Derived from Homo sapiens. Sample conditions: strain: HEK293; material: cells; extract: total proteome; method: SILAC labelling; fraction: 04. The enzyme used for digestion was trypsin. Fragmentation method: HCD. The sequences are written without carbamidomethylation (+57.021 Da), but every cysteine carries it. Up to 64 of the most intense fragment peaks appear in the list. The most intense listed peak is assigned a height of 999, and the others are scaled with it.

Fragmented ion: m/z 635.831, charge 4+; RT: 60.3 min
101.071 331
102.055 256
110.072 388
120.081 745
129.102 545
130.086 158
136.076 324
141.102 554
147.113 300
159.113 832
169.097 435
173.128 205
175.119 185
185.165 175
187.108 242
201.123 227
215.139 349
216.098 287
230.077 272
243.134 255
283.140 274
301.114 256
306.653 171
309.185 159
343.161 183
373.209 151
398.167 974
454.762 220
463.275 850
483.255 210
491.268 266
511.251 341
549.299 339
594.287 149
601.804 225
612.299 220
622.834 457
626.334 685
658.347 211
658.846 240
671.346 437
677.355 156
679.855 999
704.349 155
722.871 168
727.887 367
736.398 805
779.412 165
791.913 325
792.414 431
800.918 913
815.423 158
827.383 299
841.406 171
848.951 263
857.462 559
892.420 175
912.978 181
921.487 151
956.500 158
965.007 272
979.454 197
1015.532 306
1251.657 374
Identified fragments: y1 at 175.119; y9^2+ at 463.275; y9^3+ at 309.185; y11^2+ at 549.299; y12^2+ at 622.834; y13^2+ at 679.855; y14^2+ at 736.398; y14^3+ at 491.268; y15^2+ at 800.918; y16^2+ at 857.462; y17^2+ at 921.487; y18^2+ at 965.007; y19^2+ at 1015.532; y19^3+ at 677.355; b2 at 169.097; b3 at 283.140; b4 at 398.167; b5 at 511.251; b6 at 612.299; b8 at 827.383; y5-NH3^2+ at 243.134; y9-NH3^2+ at 454.762; y13-NH3^2+ at 671.346; y14-NH3^2+ at 727.887; y15-H2O^2+ at 791.913; y16-NH3^2+ at 848.951; y17-NH3^2+ at 912.978; y18-NH3^2+ at 956.500; b6-H2O at 594.287; a2 at 141.102; a5 at 483.255; int. IT at 215.139; int. SQ at 216.098; int. ND at 230.077; int. AND at 301.114; int. NDI at 343.161; imm. Q at 101.071; imm. E at 102.055; imm. F at 120.081; y15-H2O^2+ isotope at 792.414
First choice: PANDITSQLEINFGDLGRPGRGGR (prob. 0.99)
Modified residues: none | Molecular formula: C107H174N36O36 | Intensity explained: 70% | Bonds covered: 14 of 23 | Species: Homo sapiens | Neutral mass: 2539.295 Da